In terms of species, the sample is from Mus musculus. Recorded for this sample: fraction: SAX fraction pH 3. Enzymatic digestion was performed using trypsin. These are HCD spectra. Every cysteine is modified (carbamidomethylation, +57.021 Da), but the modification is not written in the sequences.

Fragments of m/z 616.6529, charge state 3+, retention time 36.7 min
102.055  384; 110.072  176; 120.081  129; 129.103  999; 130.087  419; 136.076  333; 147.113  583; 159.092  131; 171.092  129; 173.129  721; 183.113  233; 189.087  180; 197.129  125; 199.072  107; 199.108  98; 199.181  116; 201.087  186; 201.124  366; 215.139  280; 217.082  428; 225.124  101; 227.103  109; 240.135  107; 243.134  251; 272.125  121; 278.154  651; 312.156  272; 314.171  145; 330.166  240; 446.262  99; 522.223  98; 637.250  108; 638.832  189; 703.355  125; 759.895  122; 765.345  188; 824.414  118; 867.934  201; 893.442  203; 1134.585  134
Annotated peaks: 147.113 = y1, 278.154 = y2, 522.223 = y4, 637.250 = y5, 765.345 = y6, 893.442 = y7, 1134.585 = y9, 638.832 = y11++, 703.355 = y12++, 759.895 = y13++, 824.414 = y14++, 867.934 = y15++, 201.124 = b2, 330.166 = b3, 129.103 = y1-H2O, 130.087 = y1-NH3, 183.113 = b2-H2O, 312.156 = b3-H2O, 173.129 = a2, 189.087 = internal SE-CO, 199.072 = internal SE-H2O, 201.087 = internal EA, 215.139 = internal EL-CO, 217.082 = internal SE, 225.124 = internal EL-H2O, 243.134 = internal EL, 272.125 = internal EAA, 314.171 = internal LEA, 102.055 = imm E
Putative IDs:
1. ISELEAALQKKDEDMK - 99%
Modifications: none | Explained intensity: 84% | Bond coverage: 12 of 15 | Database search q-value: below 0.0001 | Observed mass: 1846.937 Da | Order not fixed by the main ion series: L8-Q9, E13-D14